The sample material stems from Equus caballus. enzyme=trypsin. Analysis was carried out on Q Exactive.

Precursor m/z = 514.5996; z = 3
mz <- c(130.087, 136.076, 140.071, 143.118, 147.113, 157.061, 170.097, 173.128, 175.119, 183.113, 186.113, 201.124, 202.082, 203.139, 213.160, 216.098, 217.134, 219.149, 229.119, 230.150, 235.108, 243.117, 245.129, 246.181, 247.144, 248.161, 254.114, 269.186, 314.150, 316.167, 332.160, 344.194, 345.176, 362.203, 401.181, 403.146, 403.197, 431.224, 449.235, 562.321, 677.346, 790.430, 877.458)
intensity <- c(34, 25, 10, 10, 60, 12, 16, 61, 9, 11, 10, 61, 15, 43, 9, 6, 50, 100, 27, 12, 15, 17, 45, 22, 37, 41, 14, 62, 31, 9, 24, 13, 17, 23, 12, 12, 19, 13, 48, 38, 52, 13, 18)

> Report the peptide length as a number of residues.
It has 14 residues.

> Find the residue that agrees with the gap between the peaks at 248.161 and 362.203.
For a gap of 114.042, the match is asparagine (N), with residue mass 114.043.

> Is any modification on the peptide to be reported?
No, none to report.

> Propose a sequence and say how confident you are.
FVSSPFSLDLSNTK
Posterior probability: 99%
Other contenders: none found

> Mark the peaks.
a2+ 219.149, SL-CO internal 173.128, SL internal 201.124, y1+ 147.113, y6+ 677.346, PF-CO internal 217.134, y4+ 449.235, PF internal 245.129, y2+ 248.161, y5+ 562.321, b2+ 247.144, y1-NH3+ 130.087, SPF-H2O internal 314.150, LD internal 229.119, SPF internal 332.160, y3+ 362.203, b4-H2O+ 403.197, y8+ 877.458, y3-NH3+ 345.176, SN internal 202.082, FS internal 235.108, y7+ 790.430, y4-H2O+ 431.224, y3-H2O+ 344.194, y2-H2O+ 230.150, SL-H2O internal 183.113, b3-H2O+ 316.167, NT internal 216.098

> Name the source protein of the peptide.
C4a anaphylatoxin (LOC100059239, A0A9L0R7H5), residues 362 to 375.

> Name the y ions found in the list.
y1, y2, y3, y4, y5, y6, y7 and y8.

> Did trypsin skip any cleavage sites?
No site was missed.

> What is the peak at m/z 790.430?
The peak at m/z 790.430 belongs to y7+, i.e. the last 7 residues (LDLSNTK), charge 1+.